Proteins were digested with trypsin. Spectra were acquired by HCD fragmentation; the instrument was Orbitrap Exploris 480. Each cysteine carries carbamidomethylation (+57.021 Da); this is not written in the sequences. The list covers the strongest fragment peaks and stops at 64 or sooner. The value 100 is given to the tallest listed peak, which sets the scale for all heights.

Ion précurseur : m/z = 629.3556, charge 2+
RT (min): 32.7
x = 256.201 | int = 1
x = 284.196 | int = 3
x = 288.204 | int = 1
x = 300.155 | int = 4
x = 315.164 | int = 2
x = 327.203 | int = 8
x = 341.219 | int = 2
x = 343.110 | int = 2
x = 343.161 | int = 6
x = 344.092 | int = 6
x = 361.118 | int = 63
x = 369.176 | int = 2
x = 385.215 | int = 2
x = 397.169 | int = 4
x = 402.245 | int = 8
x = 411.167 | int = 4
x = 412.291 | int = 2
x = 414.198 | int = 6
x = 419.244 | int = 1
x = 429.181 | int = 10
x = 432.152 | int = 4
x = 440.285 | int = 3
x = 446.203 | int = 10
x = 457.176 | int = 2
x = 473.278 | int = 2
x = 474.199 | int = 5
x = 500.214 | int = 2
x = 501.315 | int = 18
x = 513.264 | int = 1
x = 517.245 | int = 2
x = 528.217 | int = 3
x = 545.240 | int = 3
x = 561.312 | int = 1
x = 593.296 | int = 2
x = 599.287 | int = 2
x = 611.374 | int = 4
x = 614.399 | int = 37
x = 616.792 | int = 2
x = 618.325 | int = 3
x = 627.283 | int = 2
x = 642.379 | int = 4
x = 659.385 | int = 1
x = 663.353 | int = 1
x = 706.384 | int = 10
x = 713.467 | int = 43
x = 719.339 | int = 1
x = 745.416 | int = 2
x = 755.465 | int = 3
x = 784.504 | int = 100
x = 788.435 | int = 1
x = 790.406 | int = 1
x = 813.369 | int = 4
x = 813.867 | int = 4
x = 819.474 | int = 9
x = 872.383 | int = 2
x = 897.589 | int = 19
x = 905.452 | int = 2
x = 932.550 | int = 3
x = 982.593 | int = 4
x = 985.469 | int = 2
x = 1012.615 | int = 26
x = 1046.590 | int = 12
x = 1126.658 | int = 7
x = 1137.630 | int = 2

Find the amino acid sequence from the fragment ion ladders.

With a charge of 2+, the precursor at m/z 629.3556 amounts to 1256.697 Da as a neutral molecule.

y-ion series, C-terminus onward, starting at 19.018 (water plus a proton):
y2 288.204: +269.186 = possibly L/I + R
y3 402.245: +114.041 = N
y4 501.315: +99.070 = V
y5 614.399: +113.084 = L/I
y6 713.467: +99.068 = V
y7 784.504: +71.037 = A
y8 897.589: +113.085 = L/I
y9 1012.615: +115.026 = D
y10 1126.658: +114.043 = N
Step from the last y ion to MH+: 131.05 = M

The b ladder begins at 1.007 (a proton) and is read from the N-terminus:
b? 361.118: +360.111 = a stretch that the mass alone does not identify
b? 474.199: +113.081 = L/I
b? 545.240: +71.041 = A

Partial sequence: MNDLAVLVN[gap 269.186]. Each L may be isoleucine.

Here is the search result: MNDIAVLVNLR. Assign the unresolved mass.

269.186: LR, 269.185 by calculation
Total: 1256.691 Da calculated, 1256.697 Da from the precursor.

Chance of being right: 0.99
Marked peaks: 288.204 y2, 402.245 y3, 501.315 y4, 614.399 y5, 713.467 y6, 784.504 y7, 897.589 y8, 1012.615 y9, 1126.658 y10, 361.118 b3, 474.199 b4, 545.240 b5, 343.110 b3-H2O, 344.092 b3-NH3, 457.176 b4-NH3, 528.217 b5-NH3, 627.283 b6-NH3, 446.203 a4, 517.245 a5, 284.196 int IAV, 300.155 int DIA, 327.203 int LVN, 343.161 int NDI, 414.198 int NDIA, 440.285 int LVNL